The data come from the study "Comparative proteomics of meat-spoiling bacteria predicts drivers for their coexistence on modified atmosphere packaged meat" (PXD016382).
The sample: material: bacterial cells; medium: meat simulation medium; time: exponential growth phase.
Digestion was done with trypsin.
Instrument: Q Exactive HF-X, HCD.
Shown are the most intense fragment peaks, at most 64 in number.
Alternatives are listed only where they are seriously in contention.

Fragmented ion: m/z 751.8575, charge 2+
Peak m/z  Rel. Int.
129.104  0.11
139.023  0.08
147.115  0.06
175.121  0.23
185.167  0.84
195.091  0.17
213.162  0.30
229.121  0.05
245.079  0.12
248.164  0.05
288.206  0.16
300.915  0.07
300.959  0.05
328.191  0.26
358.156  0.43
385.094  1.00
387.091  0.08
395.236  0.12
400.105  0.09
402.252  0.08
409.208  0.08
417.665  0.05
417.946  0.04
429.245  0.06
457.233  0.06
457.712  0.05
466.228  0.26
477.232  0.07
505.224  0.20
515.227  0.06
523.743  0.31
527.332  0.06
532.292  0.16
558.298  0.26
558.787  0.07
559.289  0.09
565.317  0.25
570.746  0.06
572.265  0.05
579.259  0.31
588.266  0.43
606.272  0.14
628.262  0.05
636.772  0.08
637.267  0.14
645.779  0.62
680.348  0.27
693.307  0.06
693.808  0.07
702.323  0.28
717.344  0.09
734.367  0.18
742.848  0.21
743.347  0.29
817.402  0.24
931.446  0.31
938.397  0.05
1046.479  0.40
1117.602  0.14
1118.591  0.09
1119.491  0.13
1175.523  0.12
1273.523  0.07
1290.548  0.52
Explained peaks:
y1: 175.121
a2: 185.167
b2: 213.162
internal-ID: 229.121
internal-DE: 245.079
y2: 288.206
b3: 328.191
y3: 402.252
y6^2: 409.208
b4: 457.233
y7-NH3^2: 457.712
y7^2: 466.228
y8-NH3^2: 515.227
y8^2: 523.743
y4: 565.317
b5: 572.265
y9-H2O^2: 579.259
y9^2: 588.266
y10-H2O^2: 636.772
y10-NH3^2: 637.267
y10^2: 645.779
y5: 680.348
y11-NH3^2: 693.808
y11^2: 702.323
precursor-H2O^2: 742.848
precursor-NH3^2: 743.347
y6: 817.402
y7: 931.446
b8: 938.397
y8: 1046.479
y9: 1175.523
y10-NH3: 1273.523
y10: 1290.548
Interpretation: VIDEN[Deamidated]NHDYNLR
Probability correct: 99%
Close rivals: none
Molecular formula: C63H95N19O24
Calculated monoisotopic mass: 1501.6797 Da
Precursor error: +13.8 ppm
Backbone bonds with an ion: 11 of 11
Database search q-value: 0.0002
Source protein: NADH-dependent alcohol dehydrogenase (CKN69_13090, A0A2R8A2I1)
Position in protein: 236-247
Residues whose order the peaks leave open: none